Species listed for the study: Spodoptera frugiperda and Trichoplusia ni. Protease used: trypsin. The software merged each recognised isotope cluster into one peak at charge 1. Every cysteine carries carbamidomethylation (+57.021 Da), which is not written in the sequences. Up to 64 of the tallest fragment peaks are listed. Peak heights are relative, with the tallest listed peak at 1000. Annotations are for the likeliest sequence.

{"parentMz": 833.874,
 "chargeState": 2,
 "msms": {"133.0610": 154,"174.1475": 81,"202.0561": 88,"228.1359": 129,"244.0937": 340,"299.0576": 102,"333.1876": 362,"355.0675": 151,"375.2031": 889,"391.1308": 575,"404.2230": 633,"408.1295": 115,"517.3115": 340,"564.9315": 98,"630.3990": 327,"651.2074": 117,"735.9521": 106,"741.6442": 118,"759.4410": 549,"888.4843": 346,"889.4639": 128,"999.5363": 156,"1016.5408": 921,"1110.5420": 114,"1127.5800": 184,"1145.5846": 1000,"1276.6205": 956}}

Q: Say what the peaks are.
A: 333.19 y(3) +GTR, 404.22 y(4) +A, 517.31 y(5) +I, 630.40 y(6) +L, 759.44 y(7) +E, 888.48 y(8) +E, 1016.54 y(9) +Q, 1145.58 y(10) +E, 1276.62 y(11) +M, 244.09 b(2) +DQ, 391.13 b(3) +M(+15.99), 651.21 b(5) +ME, 1127.58 y(10)-H2O, 408.13 int. M(+15.99)ME

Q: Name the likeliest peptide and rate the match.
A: {"DQM(+15.99)MEQEELIAGTR": "confident, 99%"}

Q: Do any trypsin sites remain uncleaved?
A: There are none.

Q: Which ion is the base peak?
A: m/z: 1145.5846 | Ion: y(10) | Description: the last 10 residues (EQEELIAGTR), charge 1+

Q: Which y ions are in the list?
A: y3, y4, y5, y6, y7, y8, y9, y10 and y11.